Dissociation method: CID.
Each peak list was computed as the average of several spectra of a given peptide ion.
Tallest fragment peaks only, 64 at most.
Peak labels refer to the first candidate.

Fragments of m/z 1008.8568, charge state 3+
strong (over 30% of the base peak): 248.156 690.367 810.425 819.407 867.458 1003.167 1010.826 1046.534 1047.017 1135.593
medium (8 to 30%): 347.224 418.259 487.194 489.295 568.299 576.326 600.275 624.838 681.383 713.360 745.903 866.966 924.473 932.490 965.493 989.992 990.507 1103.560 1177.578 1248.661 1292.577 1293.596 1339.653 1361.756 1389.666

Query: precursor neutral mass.
The neutral mass is 3023.549 Da, from (m/z − 1.00728) × 3.

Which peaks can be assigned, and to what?
248.156 y(2), 347.224 y(3), 418.259 y(4), 487.194 internal-EEID, 489.295 y(5), 568.299 b(11)^2+, 576.326 y(6), 624.838 b(12)^2+, 681.383 b(13)^2+, 690.367 y(7), 745.903 b(14)^2+, 810.425 b(15)^2+, 819.407 y(8), 866.966 b(16)^2+, 867.458 b(16)^2+ isotope, 924.473 b(17)^2+, 932.490 y(9), 965.493 b(9), 989.992 b(18)^2+, 990.507 b(18)^2+ isotope, 1003.167 precursor-NH3^3+, 1046.534 y(10), 1047.017 b(19)^2+, 1103.560 b(20)^2+, 1135.593 b(11), 1177.578 y(11), 1248.661 b(12), 1339.653 b(25)^2+, 1361.756 b(13)

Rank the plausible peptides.
DLATLVHSQGIIIEEIDMNIENSAAVTK
Assignment confidence: very high
Alternatives: none

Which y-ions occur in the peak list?
y2, y3, y4, y5, y6, y7, y8, y9, y10 and y11.

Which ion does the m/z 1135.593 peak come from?
Identity of m/z 1135.593: b(11) - the first 11 residues (DLATLVHSQGI), charge 1+.